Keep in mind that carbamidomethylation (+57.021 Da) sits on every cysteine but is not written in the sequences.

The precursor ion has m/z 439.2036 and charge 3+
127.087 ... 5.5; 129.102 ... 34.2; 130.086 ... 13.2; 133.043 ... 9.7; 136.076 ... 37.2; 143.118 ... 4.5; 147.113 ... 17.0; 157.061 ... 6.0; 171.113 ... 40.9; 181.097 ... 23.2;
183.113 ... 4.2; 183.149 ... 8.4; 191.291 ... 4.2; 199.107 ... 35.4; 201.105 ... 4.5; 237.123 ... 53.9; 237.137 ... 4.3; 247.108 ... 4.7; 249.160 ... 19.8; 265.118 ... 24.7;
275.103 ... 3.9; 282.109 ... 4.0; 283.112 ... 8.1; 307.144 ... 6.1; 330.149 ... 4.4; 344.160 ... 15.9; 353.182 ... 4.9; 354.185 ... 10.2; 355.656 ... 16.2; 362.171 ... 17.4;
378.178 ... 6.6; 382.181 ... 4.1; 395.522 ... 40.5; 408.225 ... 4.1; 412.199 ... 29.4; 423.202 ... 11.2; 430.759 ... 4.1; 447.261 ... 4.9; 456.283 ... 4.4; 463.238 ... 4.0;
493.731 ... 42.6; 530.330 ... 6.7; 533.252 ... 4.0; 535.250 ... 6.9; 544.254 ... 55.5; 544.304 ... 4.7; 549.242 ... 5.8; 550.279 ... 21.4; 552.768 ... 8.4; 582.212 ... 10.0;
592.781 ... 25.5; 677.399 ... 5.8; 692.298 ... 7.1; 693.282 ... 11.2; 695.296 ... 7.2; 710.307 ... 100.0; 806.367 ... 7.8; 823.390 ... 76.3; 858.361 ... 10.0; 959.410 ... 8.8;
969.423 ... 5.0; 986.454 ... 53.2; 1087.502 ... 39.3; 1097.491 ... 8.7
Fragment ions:
m/z 129.102: y1-H2O
m/z 130.086: y1-NH3
m/z 133.043: imm. C(cam)
m/z 136.076: imm. Y
m/z 147.113: y1
m/z 171.113: int(PT-CO)
m/z 181.097: int(PT-H2O)
m/z 199.107: int(PT)
m/z 201.105: a2
m/z 237.123: int(TY-CO)
m/z 247.108: int(TY-H2O)
m/z 265.118: int(TY)
m/z 307.144: y2
m/z 330.149: b3
m/z 344.160: int(PTY-H2O)
m/z 355.656: y5(2+)
m/z 362.171: int(PTY)
m/z 395.522: y9(3+)
m/z 412.199: y6(2+)
m/z 493.731: y7(2+)
m/z 533.252: y4-NH3
m/z 535.250: y8-H2O(2+)
m/z 544.254: y8(2+)
m/z 550.279: y4
m/z 592.781: y9(2+)
m/z 692.298: y5-H2O
m/z 693.282: y5-NH3
m/z 710.307: y5
m/z 806.367: y6-NH3
m/z 823.390: y6
m/z 969.423: y7-NH3
m/z 986.454: y7
m/z 1087.502: y8
Top candidate: MPTYICSRCK
Chance of being right: 0.99
Modifications: only the fixed ones
Molecular formula: C54H90N16O16S3
Monoisotopic mass: 1314.5883 Da
Error: +0.5 ppm
Explained intensity: 81%
Bond coverage: 8 of 9
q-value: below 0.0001
Protein: RE1-silencing transcription factor-like isoform X4 (LOC113493546, A0A7E5VGK3)
Organism: Trichoplusia ni
Measured neutral mass: 1314.589 Da

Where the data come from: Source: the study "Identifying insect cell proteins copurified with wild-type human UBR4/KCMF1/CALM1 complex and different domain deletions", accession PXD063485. Taxon: Trichoplusia ni. Experimental condition: strain: High Five cells; material: purified recombinant human UBR4/KCMF1/CALM1 complex with copurified insect proteins; extract: HisTrap affinity and size-exclusion purification. Digestion of the proteins employed trypsin. Measured on Orbitrap Exploris 480 (HCD).